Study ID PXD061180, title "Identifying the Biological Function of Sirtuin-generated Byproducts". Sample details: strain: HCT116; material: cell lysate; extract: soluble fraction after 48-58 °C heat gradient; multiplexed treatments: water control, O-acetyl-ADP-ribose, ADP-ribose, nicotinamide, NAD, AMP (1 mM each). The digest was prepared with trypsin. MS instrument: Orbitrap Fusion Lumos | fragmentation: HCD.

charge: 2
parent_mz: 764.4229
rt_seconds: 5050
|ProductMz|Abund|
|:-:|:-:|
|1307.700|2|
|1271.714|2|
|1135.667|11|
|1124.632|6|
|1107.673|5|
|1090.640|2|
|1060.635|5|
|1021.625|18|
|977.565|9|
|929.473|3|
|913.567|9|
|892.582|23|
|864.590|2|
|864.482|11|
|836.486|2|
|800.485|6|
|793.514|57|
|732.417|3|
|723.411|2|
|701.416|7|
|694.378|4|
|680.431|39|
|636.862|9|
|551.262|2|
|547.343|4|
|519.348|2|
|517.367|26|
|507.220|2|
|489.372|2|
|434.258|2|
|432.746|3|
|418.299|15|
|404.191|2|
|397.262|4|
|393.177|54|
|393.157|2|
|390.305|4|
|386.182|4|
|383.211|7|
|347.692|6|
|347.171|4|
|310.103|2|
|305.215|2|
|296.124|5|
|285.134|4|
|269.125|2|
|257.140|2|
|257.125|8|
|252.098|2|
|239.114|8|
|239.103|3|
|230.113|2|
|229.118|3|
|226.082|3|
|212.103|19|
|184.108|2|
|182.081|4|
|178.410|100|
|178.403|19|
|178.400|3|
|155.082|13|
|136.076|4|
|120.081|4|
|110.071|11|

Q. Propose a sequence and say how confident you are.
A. (+304.21)-LVYLVENPGGY
Confidence: confident

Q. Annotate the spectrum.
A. [(182.081, "y1 +Y"), (239.103, "y2 +G"), (296.124, "y3 +G"), (393.177, "y4 +P"), (507.220, "y5 +N"), (418.299, "b1 +(+304.21)-L"), (517.367, "b2 +V"), (680.431, "b3 +Y"), (793.514, "b4 +L"), (892.582, "b5 +V"), (1021.625, "b6 +E"), (1135.667, "b7 +N"), (390.305, "a1"), (489.372, "a2"), (864.590, "a5"), (1107.673, "a7"), (155.082, "PG internal"), (184.108, "NP-CO internal"), (212.103, "NP internal"), (229.118, "VE internal"), (269.125, "NPG internal"), (136.076, "imm. Y"), (305.215, "tag ion")]

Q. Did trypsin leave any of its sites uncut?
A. Count: 0.

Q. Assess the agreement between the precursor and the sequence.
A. m/z (calc) = 764.4225; error = +0.5 ppm.

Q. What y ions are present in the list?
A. y1, y2, y3, y4 and y5.

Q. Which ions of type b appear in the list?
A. b1, b2, b3, b4, b5, b6 and b7.